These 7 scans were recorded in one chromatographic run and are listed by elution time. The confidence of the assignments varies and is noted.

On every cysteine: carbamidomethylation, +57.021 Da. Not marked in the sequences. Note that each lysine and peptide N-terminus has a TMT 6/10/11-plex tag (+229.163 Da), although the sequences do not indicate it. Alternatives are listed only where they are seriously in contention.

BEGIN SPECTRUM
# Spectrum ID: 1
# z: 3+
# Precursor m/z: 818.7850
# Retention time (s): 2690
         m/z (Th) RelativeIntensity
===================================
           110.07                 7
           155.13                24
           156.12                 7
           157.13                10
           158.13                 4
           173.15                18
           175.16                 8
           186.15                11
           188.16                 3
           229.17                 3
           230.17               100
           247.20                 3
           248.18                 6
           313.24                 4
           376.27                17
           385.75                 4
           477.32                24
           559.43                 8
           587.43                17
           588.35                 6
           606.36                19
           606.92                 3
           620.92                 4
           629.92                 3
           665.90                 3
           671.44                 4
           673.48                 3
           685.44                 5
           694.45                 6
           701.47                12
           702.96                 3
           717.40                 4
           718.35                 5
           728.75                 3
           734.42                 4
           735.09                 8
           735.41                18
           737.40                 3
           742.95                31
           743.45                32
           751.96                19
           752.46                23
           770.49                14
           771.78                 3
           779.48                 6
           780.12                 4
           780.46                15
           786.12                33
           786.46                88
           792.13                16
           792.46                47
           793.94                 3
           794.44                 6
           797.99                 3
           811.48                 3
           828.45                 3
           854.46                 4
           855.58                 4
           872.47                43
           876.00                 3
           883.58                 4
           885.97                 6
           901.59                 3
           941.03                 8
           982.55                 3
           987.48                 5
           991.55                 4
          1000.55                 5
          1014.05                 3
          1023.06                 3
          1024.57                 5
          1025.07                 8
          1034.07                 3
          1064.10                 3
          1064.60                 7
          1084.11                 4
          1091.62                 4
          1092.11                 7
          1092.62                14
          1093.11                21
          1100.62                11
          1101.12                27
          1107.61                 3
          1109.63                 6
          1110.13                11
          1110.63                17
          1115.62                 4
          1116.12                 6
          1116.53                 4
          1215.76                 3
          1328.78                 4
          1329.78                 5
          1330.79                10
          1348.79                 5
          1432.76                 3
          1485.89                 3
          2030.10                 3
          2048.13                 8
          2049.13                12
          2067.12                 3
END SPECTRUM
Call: KNS[Phospho]LKEDHEETK, 0.99
Elemental formula: C92[13C]16H181N22[15N]4O35P
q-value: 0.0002
Species: Homo sapiens
Observed mass: 2453.333 Da
Order taken from the database: E6-D7
Peak labels: 230.17 is tag ion | 786.46 is parent-H3PO4³⁺ 13C | 872.47 is y5 | 786.12 is parent-H3PO4³⁺ | 743.45 is b7-H3PO4²⁺ 13C | 742.95 is b7-H3PO4²⁺ | 477.32 is y2 | 606.36 is y3 | 735.41 is y4 | 587.43 is b1 | 376.27 is y1 | 770.49 is b3-H3PO4 | 701.47 is b2 | 559.43 is a1 | 110.07 is immonium H | 588.35 is y3-H2O | 685.44 is b6-H3PO4²⁺ | 717.40 is y4-H2O | 385.75 is b3-H3PO4²⁺ | 620.92 is b5-H3PO4²⁺ | 883.58 is b4-H3PO4 | 1116.53 is y7 | 854.46 is y5-H2O | 673.48 is a2 | 876.00 is b9-H3PO4²⁺ | 811.48 is b8-H3PO4²⁺ | 828.45 is y10-H3PO4²⁺ | 793.94 is y9²⁺ | 737.40 is y8²⁺

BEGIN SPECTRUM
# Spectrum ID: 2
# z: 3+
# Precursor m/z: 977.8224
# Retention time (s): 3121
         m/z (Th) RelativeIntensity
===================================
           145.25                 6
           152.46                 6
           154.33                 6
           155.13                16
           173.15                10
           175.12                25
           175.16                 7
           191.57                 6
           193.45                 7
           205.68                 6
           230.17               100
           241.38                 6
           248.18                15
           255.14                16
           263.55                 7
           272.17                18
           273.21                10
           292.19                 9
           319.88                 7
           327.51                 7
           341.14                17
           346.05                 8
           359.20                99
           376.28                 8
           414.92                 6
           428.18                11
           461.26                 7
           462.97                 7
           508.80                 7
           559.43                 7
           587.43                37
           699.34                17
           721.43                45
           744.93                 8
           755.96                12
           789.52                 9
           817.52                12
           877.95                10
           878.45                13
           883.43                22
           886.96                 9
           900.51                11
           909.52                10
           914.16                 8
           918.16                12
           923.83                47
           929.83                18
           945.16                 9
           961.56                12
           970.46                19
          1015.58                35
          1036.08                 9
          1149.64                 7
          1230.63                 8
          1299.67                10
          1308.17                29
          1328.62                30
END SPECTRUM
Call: KTEM[Oxidation]DKS[Phospho]PFNSPSPQDSPR, 0.98
Elemental formula: C114[13C]12H203N29[15N]3O43PS
Species: Homo sapiens
Observed mass: 2930.445 Da
Order taken from the database: T2-E3, M4-S7, P8-N10, P12-S13, P14-D16
Peak labels: 230.17 is tag ion | 359.20 is y3 | 587.43 is b1 | 1015.58 is b5-CH4SO | 1328.62 is y12 | 175.12 is y1 | 883.43 is y8 | 970.46 is y9 | 272.17 is y2 | 341.14 is internal PQD | 699.34 is y6 | 255.14 is y2-NH3 | 878.45 is y14-H3PO4²⁺ 13C | 817.52 is b3 | 428.18 is internal SPQD | 877.95 is y14-H3PO4²⁺ | 789.52 is a3 | 945.16 is parent-H3PO4³⁺ | 559.43 is a1

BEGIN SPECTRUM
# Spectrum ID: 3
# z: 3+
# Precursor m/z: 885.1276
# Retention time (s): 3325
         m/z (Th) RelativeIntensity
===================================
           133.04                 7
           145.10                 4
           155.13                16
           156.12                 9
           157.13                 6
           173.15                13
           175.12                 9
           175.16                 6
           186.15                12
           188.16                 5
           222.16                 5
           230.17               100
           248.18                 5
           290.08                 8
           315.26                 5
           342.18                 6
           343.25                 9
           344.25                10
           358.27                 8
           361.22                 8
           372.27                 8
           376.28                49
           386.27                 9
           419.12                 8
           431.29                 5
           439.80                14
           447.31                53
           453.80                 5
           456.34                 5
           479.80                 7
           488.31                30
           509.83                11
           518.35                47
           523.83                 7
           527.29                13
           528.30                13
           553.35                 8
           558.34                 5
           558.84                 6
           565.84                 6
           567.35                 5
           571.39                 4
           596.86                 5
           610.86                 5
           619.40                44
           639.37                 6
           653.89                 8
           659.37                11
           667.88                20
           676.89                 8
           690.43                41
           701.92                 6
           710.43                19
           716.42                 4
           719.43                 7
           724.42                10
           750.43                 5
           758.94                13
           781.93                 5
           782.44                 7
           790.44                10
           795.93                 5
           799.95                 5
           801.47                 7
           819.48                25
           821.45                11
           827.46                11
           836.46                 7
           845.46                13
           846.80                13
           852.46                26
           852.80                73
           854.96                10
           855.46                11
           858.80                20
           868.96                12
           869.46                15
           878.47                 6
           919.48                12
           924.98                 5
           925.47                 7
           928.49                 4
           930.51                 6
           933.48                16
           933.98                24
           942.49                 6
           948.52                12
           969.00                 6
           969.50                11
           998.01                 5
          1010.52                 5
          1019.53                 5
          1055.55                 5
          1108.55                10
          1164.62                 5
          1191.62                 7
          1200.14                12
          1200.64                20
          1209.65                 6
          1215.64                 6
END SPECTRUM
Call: RKYS[Phospho]ASSGGLCEEATAAK, 0.98
Elemental formula: C101[13C]12H189N27[15N]3O38PS
Species: Homo sapiens
Observed mass: 2652.361 Da
Order taken from the database: S4-L10
Peak labels: 230.17 is tag ion | 852.80 is parent-H3PO4³⁺ 13C | 447.31 is y2 | 376.28 is y1 | 518.35 is y3 | 619.40 is y4 | 690.43 is y5 | 488.31 is b4-H3PO4²⁺ | 852.46 is parent-H3PO4³⁺ | 819.48 is y6 | 933.98 is b13-H3PO4²⁺ 13C | 667.88 is b9-H3PO4²⁺ | 933.48 is b13-H3PO4²⁺ | 869.46 is b12-H3PO4²⁺ 13C | 528.30 is b4-H2O²⁺ | 948.52 is y7 | 868.96 is b12-H3PO4²⁺ | 969.50 is b14-H3PO4²⁺ 13C | 1108.55 is y8 | 724.42 is b10-H3PO4²⁺ | 386.27 is b1 | 419.12 is internal CEE | 372.27 is b2²⁺ | 801.47 is y6-H2O | 523.83 is b5-H3PO4²⁺ | 133.04 is immonium C(cam) | 930.51 is y7-H2O | 969.00 is b14-H3PO4²⁺ | 639.37 is b8-H3PO4²⁺ | 567.35 is b6-H3PO4²⁺ | 610.86 is b7-H3PO4²⁺ | 1019.53 is b15-H3PO4²⁺ | 453.80 is b3²⁺

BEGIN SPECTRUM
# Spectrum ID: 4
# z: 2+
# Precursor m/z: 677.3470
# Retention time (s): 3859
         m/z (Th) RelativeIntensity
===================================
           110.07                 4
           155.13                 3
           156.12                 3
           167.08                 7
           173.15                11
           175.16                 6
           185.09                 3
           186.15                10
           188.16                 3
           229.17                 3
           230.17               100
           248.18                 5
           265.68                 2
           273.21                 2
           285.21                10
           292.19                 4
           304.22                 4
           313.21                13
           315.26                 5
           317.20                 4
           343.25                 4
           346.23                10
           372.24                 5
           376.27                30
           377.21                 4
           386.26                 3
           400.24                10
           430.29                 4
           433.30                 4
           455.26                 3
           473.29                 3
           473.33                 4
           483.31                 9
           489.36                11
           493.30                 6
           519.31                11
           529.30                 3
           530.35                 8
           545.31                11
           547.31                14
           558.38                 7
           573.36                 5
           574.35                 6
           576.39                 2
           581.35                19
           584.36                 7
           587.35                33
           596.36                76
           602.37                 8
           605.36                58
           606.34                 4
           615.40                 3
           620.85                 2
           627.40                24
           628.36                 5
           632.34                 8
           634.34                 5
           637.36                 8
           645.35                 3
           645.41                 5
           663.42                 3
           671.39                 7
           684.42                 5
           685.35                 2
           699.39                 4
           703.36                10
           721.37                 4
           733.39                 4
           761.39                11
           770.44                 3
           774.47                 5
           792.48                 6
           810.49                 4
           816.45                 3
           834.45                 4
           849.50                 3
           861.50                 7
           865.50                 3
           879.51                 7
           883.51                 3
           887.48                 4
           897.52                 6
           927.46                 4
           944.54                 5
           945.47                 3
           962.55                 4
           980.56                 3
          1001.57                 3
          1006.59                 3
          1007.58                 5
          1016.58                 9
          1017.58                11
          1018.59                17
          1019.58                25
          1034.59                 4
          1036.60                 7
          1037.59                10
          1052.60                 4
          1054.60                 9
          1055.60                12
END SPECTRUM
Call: M[Oxidation]S[Phospho]FSSLK, 0.85; or something unlisted, 0.15
Elemental formula: C51[13C]8H99N10[15N]2O19PS
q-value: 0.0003
Species: Homo sapiens
Observed mass: 1352.679 Da
Order taken from the database: none
Peak labels: 230.17 is tag ion | 376.27 is y1 | 489.36 is y2 | 558.38 is y3-H2O | 879.51 is y6-H3PO4 | 792.48 is y5-H2O | 645.41 is y4-H2O | 628.36 is parent-H3PO4²⁺ | 810.49 is y5 | 377.21 is b1 | 663.42 is y4 | 645.35 is parent-CH4SO²⁺ | 576.39 is y3

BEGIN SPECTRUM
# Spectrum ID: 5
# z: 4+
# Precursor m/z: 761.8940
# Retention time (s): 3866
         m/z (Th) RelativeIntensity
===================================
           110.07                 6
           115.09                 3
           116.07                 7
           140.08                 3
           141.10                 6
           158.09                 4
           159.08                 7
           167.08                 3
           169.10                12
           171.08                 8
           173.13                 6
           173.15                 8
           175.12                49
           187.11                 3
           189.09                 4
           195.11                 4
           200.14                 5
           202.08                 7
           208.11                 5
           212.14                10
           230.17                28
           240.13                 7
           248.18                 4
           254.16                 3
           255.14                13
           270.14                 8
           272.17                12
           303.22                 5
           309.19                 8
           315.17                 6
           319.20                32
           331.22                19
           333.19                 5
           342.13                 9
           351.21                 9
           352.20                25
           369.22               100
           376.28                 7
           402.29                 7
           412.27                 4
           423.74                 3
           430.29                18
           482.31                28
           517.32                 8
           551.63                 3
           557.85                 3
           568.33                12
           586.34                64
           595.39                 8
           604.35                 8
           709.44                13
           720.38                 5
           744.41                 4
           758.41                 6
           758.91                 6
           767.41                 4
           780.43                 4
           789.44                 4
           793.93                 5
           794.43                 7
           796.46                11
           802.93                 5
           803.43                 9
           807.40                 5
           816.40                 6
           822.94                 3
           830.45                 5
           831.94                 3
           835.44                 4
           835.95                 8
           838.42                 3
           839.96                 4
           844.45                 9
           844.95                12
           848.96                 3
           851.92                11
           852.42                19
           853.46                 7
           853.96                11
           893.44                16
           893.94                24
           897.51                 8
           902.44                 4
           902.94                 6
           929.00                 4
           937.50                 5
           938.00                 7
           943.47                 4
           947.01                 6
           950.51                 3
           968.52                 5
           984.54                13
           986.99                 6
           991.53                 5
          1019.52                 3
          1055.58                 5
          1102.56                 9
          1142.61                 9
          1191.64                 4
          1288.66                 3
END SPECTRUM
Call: TVSSPPTS[Phospho]PRPGSAATVSASTSNIIPPR, 0.50; or TVSS[Phospho]PPTSPRPGSAATVSASTSNIIPPR, 0.20; or TVSSPPT[Phospho]SPRPGSAATVSASTSNIIPPR, 0.20; or TVSSPPTSPRPGS[Phospho]AATVSASTSNIIPPR, 0.05
The peaks do not settle the modification site.
Species: Homo sapiens
Observed mass: 3043.547 Da
Peak labels (first sequence): 369.22 is y3 | 586.34 is b4-H2O | 175.12 is y1 | 482.31 is y4 | 230.17 is tag ion | 352.20 is y3-NH3 | 893.94 is b16-NH3²⁺ | 331.22 is b1 | 852.42 is b15²⁺ 13C | 430.29 is b2 | 893.44 is b16-H2O²⁺ | 984.54 is y9 | 255.14 is y2-NH3 | 709.44 is y6 | 169.10 is internal VS-H2O | 272.17 is y2 | 853.96 is b16-H3PO4²⁺ 13C | 796.46 is y7 | 851.92 is b15²⁺ | 1142.61 is y11 | 351.21 is y3-H2O | 803.43 is b15-H3PO4²⁺ 13C | 171.08 is internal ST-H2O | 897.51 is y8 | 595.39 is y5 | 604.35 is b4 | 517.32 is b3 | 159.08 is internal SA | 853.46 is b16-H3PO4²⁺ | 202.08 is internal SN | 402.29 is a2 | 902.94 is b16²⁺ 13C | 816.40 is b14²⁺ | 986.99 is b18-NH3²⁺ | 315.17 is internal SNI | 968.52 is b8-H3PO4 | 1055.58 is y10 | 303.22 is a1 | 802.93 is b15-H3PO4²⁺ | 807.40 is b14-H2O²⁺ | 767.41 is b14-H3PO4²⁺ | 158.09 is y1-NH3 | 189.09 is internal ST | 195.11 is internal PP | 412.27 is b2-H2O | 902.44 is b16²⁺ | 187.11 is internal VS | 254.16 is y2-H2O

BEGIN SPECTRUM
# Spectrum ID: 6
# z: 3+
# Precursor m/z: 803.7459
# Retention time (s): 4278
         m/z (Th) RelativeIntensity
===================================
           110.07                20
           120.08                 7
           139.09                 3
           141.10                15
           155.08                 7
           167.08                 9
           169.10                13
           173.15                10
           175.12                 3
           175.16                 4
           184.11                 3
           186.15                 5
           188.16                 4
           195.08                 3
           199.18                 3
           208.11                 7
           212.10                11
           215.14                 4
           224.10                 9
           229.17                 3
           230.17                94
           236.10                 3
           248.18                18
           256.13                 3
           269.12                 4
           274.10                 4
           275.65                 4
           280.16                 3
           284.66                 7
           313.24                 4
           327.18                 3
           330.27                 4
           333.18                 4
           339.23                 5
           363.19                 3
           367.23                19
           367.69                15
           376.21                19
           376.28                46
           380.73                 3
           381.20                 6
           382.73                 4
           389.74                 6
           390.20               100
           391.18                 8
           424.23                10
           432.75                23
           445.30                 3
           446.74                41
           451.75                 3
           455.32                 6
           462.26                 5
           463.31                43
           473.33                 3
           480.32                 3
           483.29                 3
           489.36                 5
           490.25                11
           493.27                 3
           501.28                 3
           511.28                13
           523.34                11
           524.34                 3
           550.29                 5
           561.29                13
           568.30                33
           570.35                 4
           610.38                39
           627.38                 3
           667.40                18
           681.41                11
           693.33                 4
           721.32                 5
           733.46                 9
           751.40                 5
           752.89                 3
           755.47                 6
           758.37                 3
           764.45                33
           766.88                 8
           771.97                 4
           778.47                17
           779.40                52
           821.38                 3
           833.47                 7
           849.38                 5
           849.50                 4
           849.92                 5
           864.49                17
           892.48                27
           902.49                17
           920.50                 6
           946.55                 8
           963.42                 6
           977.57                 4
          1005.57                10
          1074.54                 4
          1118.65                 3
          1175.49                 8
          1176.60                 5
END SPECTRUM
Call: HGSGPNIILTGDSS[Phospho]PGFSK, 0.80; or HGSGPNIILTGDS[Phospho]SPGFSK, 0.10; or HGSGPNIILT[Phospho]GDSSPGFSK, 0.05
The peaks do not settle the modification site.
Species: Homo sapiens
Observed mass: 2408.216 Da
Peak labels (first sequence): 390.20 is b6²⁺ | 230.17 is tag ion | 779.40 is b6 | 376.28 is y1 | 463.31 is y2 | 446.74 is b7²⁺ | 610.38 is y3 | 764.45 is y5 | 568.30 is b4 | 892.48 is b7 | 110.07 is immonium H | 367.23 is b1 | 667.40 is y4 | 864.49 is a7 | 511.28 is b3 | 212.10 is internal PN | 1005.57 is b8 | 284.66 is b4²⁺ | 120.08 is immonium F | 155.08 is internal GP | 833.47 is y6-H3PO4 | 381.20 is b6-H2O²⁺ | 920.50 is y7-H3PO4 | 339.23 is a1 | 751.40 is a6 | 550.29 is b4-H2O | 333.18 is b5²⁺ | 977.57 is a8 | 275.65 is b4-H2O²⁺ | 269.12 is internal GPN | 274.10 is internal TGD | 215.14 is internal LT | 382.73 is y5²⁺ | 493.27 is b3-H2O | 184.11 is internal PN-CO | 445.30 is y2-H2O | 1118.65 is b9 | 483.29 is a3

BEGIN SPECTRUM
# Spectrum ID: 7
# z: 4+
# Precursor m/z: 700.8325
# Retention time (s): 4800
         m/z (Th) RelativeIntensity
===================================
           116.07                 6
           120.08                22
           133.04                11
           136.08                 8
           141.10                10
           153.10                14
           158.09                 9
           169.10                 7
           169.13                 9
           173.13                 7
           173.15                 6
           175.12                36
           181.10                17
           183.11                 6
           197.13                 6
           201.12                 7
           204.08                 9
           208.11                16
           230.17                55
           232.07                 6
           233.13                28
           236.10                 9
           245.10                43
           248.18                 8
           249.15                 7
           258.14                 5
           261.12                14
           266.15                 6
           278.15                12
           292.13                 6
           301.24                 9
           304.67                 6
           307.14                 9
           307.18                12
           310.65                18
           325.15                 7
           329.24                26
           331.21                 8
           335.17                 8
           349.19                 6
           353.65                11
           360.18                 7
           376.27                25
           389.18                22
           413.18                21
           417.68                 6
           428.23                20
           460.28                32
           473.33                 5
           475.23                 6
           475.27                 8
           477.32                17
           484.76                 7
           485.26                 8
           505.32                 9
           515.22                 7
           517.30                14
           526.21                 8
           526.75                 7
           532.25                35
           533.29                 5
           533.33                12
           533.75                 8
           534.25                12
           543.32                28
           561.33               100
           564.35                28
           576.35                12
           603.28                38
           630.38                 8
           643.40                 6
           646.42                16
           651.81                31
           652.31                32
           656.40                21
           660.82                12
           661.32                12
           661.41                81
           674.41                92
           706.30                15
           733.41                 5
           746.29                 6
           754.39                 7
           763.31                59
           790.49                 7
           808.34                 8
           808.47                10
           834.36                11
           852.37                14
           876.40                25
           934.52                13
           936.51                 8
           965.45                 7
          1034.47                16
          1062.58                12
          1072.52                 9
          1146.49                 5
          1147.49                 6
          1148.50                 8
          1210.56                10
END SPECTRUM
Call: VMTIPYQPM[Oxidation]PASS[Phospho]PVICAGGQDR, 0.75; or VMTIPYQPM[Oxidation]PAS[Phospho]SPVICAGGQDR, 0.20
The peaks do not settle the modification site.
Species: Homo sapiens
Observed mass: 2799.301 Da
Peak labels (first sequence): 561.33 is b3 | 674.41 is b4 | 763.31 is y7 | 230.17 is tag ion | 603.28 is y6 | 175.12 is y1 | 532.25 is y5 | 460.28 is b2 | 543.32 is b3-H2O | 329.24 is b1 | 876.40 is y8 | 389.18 is internal PYQ | 413.18 is internal PM[Oxidation]PA | 656.40 is b4-H2O | 646.42 is a4 | 934.52 is b6 | 533.33 is a3 | 1062.58 is b7 | 133.04 is immonium C(cam) | 301.24 is a1 | 1072.52 is y10 | 158.09 is y1-NH3 | 136.08 is immonium Y | 515.22 is y5-NH3 | 746.29 is y7-NH3 | 475.23 is y4

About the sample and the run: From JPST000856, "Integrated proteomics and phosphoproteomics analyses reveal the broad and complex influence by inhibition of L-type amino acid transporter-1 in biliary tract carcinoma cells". This one is from Homo sapiens. Experimental condition: strain: HuCCT1; material: biliary tract cancer cells; extract: IMAC phosphopeptide enrichment. The proteins had been digested by trypsin. Instrument of acquisition: Q Exactive.